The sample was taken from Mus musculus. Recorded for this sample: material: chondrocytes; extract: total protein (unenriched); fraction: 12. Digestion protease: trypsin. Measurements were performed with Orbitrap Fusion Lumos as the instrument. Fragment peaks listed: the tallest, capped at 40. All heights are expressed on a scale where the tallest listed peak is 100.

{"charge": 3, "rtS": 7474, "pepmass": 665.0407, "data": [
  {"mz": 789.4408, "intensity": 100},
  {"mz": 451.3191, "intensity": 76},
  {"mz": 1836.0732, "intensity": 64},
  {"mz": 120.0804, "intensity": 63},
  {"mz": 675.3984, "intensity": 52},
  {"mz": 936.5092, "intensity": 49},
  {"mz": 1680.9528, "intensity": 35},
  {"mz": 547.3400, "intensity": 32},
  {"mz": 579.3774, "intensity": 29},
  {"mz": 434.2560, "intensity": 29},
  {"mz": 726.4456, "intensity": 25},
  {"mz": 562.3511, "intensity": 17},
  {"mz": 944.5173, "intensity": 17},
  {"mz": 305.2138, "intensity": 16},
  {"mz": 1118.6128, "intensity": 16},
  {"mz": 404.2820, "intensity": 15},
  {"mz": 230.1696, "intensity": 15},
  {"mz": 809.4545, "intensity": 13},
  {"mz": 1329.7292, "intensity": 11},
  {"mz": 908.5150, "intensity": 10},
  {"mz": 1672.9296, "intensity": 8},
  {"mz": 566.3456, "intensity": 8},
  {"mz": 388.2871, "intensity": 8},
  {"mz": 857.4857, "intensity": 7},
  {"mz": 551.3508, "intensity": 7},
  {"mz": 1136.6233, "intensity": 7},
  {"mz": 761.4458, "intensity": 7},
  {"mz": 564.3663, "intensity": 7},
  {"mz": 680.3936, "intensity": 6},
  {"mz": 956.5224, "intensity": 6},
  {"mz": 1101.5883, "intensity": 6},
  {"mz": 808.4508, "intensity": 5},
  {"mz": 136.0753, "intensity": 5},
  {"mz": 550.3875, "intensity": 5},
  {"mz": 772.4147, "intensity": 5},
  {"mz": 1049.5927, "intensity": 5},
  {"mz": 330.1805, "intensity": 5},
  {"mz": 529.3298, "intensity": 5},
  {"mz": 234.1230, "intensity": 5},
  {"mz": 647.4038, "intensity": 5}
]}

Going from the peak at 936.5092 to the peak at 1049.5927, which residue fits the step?
That is a gap of 113.0835, so it matches leucine or isoleucine (L/I) (residue mass 113.0841).

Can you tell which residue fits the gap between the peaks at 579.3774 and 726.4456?
The gap equals 147.0682 and corresponds to phenylalanine (F), which has a residue mass of 147.0684.

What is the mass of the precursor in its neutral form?
Subtract 1.00728 from the m/z and multiply the result by 3: 1992.100 Da.

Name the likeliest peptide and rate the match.
[+304.2071]-ELQNFLSMFQK[+304.2071] (confidence 99%)

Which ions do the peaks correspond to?
b4 = 789.4408, y1 = 451.3191, Imm-F = 120.0804, b3 = 675.3984, b5 = 936.5092, b2 = 547.3400, y2 = 579.3774, b1 = 434.2560, y3 = 726.4456, y2-NH3 = 562.3511, y5 = 944.5173, whole tag = 305.2138, b7-H2O = 1118.6128, a5 = 908.5150, y4 = 857.4857, b7 = 1136.6233, a4 = 761.4458, b4-NH3 = 772.4147, b6 = 1049.5927, b2-H2O = 529.3298, a3 = 647.4038

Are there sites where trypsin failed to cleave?
No missed cleavages.